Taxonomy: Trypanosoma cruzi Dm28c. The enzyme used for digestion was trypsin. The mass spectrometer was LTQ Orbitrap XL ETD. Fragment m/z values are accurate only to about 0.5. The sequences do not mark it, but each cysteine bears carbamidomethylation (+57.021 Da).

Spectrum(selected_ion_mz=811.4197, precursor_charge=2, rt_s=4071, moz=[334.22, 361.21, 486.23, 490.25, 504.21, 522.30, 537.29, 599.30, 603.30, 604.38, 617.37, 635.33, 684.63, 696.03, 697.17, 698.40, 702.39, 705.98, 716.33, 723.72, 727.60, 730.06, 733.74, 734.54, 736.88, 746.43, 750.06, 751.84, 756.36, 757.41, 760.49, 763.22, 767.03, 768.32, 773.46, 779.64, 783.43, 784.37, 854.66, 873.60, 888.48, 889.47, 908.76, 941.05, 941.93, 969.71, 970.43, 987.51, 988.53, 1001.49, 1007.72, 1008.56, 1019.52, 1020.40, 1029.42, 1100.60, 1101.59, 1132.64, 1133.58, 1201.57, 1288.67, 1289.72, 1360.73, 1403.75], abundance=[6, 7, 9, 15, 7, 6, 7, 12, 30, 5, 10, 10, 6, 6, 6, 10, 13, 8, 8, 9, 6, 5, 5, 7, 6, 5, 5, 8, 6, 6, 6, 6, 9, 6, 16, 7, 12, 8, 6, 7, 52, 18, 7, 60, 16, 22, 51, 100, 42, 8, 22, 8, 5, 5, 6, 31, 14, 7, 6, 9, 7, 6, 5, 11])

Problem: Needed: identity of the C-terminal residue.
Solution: K (lysine).

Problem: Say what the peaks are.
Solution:
y3: 361.21
y4: 490.25
y5: 603.30
y6: 702.39
y7: 773.46
y8: 888.48
y9: 987.51
y10: 1100.60
y11: 1201.57
y12: 1288.67
y13: 1403.75
b3: 334.22
b5: 522.30
b6: 635.33
b10: 1019.52
b11: 1132.64
b13: 1360.73
y7-NH3: 756.36
b5-H2O: 504.21
b6-H2O: 617.37
b7-H2O: 716.33
b10-H2O: 1001.49
y5 isotope: 604.38
y8 isotope: 889.47
y9 isotope: 988.53
y10 isotope: 1101.59
b11 isotope: 1133.58
y12 isotope: 1289.72

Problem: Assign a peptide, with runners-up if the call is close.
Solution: FADSTIVDAVLEVDK, secure, 99%

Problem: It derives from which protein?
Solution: serine--tRNA ligase (TCDM_00585, V5DSV1), residues 25 to 39.

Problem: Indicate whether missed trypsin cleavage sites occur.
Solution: No.

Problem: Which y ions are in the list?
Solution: y3, y4, y5, y6, y7, y8, y9, y10, y11, y12 and y13.